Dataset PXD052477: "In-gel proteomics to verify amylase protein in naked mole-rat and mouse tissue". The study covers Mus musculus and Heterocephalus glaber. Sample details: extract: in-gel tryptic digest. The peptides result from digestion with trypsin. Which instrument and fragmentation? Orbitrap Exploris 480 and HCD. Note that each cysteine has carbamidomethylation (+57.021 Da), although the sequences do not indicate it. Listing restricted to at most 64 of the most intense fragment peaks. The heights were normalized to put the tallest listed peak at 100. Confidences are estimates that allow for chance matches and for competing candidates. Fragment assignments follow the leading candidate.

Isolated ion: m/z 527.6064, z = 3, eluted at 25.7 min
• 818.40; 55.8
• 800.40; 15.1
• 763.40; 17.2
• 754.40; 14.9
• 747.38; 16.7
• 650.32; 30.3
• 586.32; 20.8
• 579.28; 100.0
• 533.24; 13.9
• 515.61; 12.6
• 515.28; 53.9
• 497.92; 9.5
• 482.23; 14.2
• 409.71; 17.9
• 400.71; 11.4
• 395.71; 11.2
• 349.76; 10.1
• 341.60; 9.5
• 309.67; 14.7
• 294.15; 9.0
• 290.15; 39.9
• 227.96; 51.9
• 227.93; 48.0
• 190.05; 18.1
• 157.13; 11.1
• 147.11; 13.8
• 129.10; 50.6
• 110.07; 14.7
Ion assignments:
147.11,y1 +K
294.15,y2 +M[Oxidation]
482.23,y4 +ST
579.28,y5 +P
290.15,y5^2+
650.32,y6 +A
763.40,y7 +L
533.24,b4
747.38,b6 +IT
818.40,b7 +A
409.71,b7^2+
129.10,y1-18
515.28,y5-64
586.32,y6-64
754.40,b7-64
800.40,b7-18
400.71,b7-18^2+
Top hit: M[Oxidation]QKEITALAPSTM[Oxidation]K
Est. probability: 99%
Modified residues: oxidation on M1 and oxidation on M13; Elemental formula: C66H117N17O23S2; Theoretical neutral mass: 1579.7950 Da; Error: +1.5 ppm; Cleavages seen: 8 of 13; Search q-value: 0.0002